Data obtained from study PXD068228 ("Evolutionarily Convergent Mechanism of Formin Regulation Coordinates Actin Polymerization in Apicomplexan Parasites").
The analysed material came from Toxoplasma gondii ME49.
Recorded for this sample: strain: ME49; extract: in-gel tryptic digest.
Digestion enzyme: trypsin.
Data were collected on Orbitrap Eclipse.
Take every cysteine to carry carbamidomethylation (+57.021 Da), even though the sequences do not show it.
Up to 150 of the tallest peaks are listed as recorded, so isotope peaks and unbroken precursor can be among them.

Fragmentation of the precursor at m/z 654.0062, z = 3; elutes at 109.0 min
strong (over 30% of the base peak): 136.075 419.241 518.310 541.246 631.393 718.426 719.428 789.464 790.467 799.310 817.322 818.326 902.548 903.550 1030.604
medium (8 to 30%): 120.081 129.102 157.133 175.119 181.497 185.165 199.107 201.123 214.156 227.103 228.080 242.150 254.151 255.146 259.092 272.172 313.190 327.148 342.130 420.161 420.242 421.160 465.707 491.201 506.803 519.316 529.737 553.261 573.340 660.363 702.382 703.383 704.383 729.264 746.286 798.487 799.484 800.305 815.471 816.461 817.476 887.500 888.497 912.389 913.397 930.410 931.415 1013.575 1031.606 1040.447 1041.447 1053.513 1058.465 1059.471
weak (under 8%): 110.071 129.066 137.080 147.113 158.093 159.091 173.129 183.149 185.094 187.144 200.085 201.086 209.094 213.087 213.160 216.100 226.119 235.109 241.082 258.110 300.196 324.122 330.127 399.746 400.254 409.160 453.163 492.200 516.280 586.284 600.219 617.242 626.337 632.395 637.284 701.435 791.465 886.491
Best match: QETEEEAIQLASLVFPR (0.99)
Calculated monoisotopic mass: 1958.9949 Da
Error: +0.9 ppm
Matched intensity: 65%
Protein: Protein phosphatase 2C domain-containing protein (TGME49_218590, S8FZM1)
Protein positions: 445-461
Protein's organism: Toxoplasma gondii
Neutral mass: 1958.997 Da
Annotation:
mz,ion
175.119,y1 +R
272.172,y2 +P
419.241,y3 +F
518.310,y4 +V
631.393,y5 +L
718.426,y6 +S
789.464,y7 +A
902.548,y8 +L
1030.604,y9 +Q
258.110,b2 +QE
617.242,b5 +TEE
746.286,b6 +E
817.322,b7 +A
930.410,b8 +I
1058.465,b9 +Q
158.093,y1-NH3
255.146,y2-NH3
1013.575,y9-NH3
506.803,y9-H2O++
241.082,b2-NH3
342.130,b3-NH3
600.219,b5-NH3
729.264,b6-NH3
799.310,b7-H2O
912.389,b8-H2O
1040.447,b9-H2O
1041.447,b9-NH3
173.129,internal-SL-CO
185.165,internal-LV-CO
201.086,internal-EA
201.123,internal-SL
213.160,internal-LV
214.156,internal-IQ-CO
242.150,internal-IQ
259.092,internal-EE
313.190,internal-AIQ
330.127,internal-EEA
120.081,Imm-F
420.242,y3 M+1
519.316,y4 M+1
632.395,y5 M+1
719.428,y6 M+1
790.467,y7 M+1
791.465,y7 M+2
818.326,b7 M+1
903.550,y8 M+1
931.415,b8 M+1
1031.606,y9 M+1
1059.471,b9 M+1